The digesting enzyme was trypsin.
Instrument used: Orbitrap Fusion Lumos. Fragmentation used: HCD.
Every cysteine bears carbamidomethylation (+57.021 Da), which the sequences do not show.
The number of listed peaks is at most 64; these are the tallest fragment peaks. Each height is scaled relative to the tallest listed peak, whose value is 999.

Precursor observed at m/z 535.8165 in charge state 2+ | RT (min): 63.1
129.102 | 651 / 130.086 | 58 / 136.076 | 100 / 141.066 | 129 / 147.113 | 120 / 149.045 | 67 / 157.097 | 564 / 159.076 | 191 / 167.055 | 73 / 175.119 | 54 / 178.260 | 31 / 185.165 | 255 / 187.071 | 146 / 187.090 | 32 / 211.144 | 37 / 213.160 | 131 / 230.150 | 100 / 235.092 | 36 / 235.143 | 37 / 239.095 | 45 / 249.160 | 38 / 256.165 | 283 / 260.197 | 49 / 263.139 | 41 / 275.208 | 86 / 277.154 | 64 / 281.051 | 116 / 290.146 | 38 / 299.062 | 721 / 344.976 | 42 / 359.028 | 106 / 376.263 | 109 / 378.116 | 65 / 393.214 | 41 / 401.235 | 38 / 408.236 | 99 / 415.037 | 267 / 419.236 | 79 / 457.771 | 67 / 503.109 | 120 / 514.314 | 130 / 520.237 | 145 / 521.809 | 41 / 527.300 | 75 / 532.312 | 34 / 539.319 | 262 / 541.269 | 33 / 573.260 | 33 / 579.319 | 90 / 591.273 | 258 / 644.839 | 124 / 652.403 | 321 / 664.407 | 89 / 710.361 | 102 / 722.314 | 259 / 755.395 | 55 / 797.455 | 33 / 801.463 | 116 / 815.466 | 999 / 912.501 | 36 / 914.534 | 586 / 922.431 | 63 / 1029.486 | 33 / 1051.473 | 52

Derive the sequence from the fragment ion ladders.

Precursor at m/z 535.8165 and 2+, hence neutral mass 1069.618 Da.

y series, C-terminal end first, starting from the mass of water plus a proton (19.018):
y1 147.113: +128.095 = K
y2 275.208: +128.095 = K
y4 539.319: +264.111 = a gap (could be T + Y, in either order)
y5 652.403: +113.084 = L/I
y6 815.466: +163.063 = Y
y7 914.534: +99.068 = V
End of the y ladder to MH+: 156.09 = a gap (could be R, or G + V, in either order)

Reading the b ions from the N-terminus, with a proton (1.007) as the start:
b(n) 157.097: +156.090 = a gap (could be R, or G + V, in either order)
b(n) 256.165: +99.068 = V
b(n) 532.312: +276.147 = a gap (could be L/I + Y, in either order)

Together the steps give <gap 156.090>VYL<gap 264.111>KK, with each open stretch written as its mass. Read L as L or I.

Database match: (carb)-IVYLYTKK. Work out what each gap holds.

Gap 156.090 -> (carb)-I (156.090)
Gap 264.111 -> YT (264.111)
Peptide mass: 1069.617 Da (calculated).

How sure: 0.85
Fragment matches:
a1+: 129.102
y1-NH3+: 130.086
imm. Y: 136.076
y1+: 147.113
b1+: 157.097
int. TK: 230.150
int. VY-CO: 235.143
int. YL-CO: 249.160
b2+: 256.165
int. VY: 263.139
y2+: 275.208
int. YL: 277.154
int. YTK: 393.214
y6++: 408.236
y7++: 457.771
precursor-NH3++: 527.300
b4+: 532.312
y4+: 539.319
int. YLYT: 541.269
y5+: 652.403
y6-H2O+: 797.455
y6+: 815.466
y7+: 914.534